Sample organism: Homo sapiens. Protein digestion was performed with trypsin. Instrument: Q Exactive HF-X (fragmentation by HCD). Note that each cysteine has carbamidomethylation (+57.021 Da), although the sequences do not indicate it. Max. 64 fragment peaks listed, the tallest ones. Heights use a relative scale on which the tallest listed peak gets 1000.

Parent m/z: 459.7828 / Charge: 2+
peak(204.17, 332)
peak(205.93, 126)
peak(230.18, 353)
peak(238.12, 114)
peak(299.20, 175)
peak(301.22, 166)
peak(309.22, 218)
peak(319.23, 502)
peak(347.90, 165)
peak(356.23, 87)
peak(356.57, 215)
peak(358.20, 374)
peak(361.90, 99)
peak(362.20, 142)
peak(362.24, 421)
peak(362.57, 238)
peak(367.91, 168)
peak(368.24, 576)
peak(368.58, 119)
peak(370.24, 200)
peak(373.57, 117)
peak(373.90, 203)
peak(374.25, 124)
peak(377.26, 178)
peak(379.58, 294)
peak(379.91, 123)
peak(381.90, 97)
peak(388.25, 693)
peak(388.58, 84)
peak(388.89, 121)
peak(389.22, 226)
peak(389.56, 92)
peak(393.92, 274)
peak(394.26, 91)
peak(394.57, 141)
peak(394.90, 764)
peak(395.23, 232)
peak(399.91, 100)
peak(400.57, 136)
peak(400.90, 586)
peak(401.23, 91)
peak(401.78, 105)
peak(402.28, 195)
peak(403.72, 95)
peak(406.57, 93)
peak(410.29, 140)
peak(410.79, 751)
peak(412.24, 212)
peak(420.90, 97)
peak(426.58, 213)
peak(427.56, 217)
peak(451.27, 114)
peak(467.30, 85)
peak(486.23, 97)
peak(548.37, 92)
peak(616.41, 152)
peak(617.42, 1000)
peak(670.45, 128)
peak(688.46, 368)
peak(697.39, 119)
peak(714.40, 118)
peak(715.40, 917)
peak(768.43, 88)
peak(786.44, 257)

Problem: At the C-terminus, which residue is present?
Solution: Lysine, K.

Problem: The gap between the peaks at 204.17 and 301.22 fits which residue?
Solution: Gap: 97.05 | Match: proline (P) | Residue mass: 97.05

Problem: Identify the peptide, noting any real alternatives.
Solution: K(+4.03)APK(+4.03)S(+79.97)PAK(+4.03)
Confidence in the match: 99%
Competing matches: -

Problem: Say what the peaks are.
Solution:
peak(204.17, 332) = b2
peak(205.93, 126) = none
peak(230.18, 353) = int PK(+4.03)
peak(238.12, 114) = none
peak(299.20, 175) = none
peak(301.22, 166) = b3
peak(309.22, 218) = y6-98^2
peak(319.23, 502) = y3
peak(347.90, 165) = none
peak(356.23, 87) = none
peak(356.57, 215) = none
peak(358.20, 374) = y6^2
peak(361.90, 99) = none
peak(362.20, 142) = none
peak(362.24, 421) = none
peak(362.57, 238) = none
peak(367.91, 168) = none
peak(368.24, 576) = none
peak(368.58, 119) = none
peak(370.24, 200) = none
peak(373.57, 117) = none
peak(373.90, 203) = none
peak(374.25, 124) = none
peak(377.26, 178) = none
peak(379.58, 294) = none
peak(379.91, 123) = none
peak(381.90, 97) = none
peak(388.25, 693) = y4-98
peak(388.58, 84) = none
peak(388.89, 121) = none
peak(389.22, 226) = none
peak(389.56, 92) = none
peak(393.92, 274) = none
peak(394.26, 91) = none
peak(394.57, 141) = none
peak(394.90, 764) = none
peak(395.23, 232) = none
peak(399.91, 100) = none
peak(400.57, 136) = none
peak(400.90, 586) = none
peak(401.23, 91) = none
peak(401.78, 105) = none
peak(402.28, 195) = none
peak(403.72, 95) = none
peak(406.57, 93) = none
peak(410.29, 140) = none
peak(410.79, 751) = p-98^2
peak(412.24, 212) = none
peak(420.90, 97) = none
peak(426.58, 213) = none
peak(427.56, 217) = none
peak(451.27, 114) = p-17^2
peak(467.30, 85) = none
peak(486.23, 97) = y4
peak(548.37, 92) = none
peak(616.41, 152) = none
peak(617.42, 1000) = y6-98
peak(670.45, 128) = b7-98
peak(688.46, 368) = y7-98
peak(697.39, 119) = b6
peak(714.40, 118) = none
peak(715.40, 917) = y6
peak(768.43, 88) = b7
peak(786.44, 257) = y7

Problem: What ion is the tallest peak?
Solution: Assignment for m/z 617.42: y6-98, i.e. the last 6 residues (PKSPAK), charge 1+ after loss of phosphoric acid.

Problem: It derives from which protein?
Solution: Histone H1.4 (H1-4, P10412), residues 183 to 190.

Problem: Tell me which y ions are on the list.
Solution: y3, y4, y6 and y7.